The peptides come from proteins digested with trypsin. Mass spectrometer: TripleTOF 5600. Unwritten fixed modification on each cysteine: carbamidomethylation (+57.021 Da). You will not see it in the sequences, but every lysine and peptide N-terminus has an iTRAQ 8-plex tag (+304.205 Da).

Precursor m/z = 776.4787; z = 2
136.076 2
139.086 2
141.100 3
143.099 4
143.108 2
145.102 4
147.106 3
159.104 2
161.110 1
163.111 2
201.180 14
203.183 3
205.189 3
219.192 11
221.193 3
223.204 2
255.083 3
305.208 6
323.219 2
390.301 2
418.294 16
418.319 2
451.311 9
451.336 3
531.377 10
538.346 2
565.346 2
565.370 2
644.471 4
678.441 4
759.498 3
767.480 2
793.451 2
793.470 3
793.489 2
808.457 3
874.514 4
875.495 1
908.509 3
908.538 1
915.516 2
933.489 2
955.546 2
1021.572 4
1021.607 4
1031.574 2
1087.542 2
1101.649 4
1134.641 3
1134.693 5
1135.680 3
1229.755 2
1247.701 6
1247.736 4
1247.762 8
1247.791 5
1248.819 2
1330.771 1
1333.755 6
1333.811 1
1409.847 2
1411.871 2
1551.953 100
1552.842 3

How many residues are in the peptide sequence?
The peptide is 8 residues long.

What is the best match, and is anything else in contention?
  LLLDDLNK, 99%

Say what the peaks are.
1551.953: precursor; 418.294: b1; 531.377: b2; 451.311: y1; 644.471: b3; 874.514: b5; 678.441: y3; 1021.572: y6; 1101.649: b7; 759.498: b4; 908.509: y5; 793.470: y4; 390.301: a1; 565.370: y2; 767.480: precursor-H2O 2+

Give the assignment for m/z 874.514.
m/z 874.514 is b5: the first 5 residues (LLLDD), charge 1+.

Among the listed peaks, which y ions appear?
y1, y2, y3, y4, y5 and y6.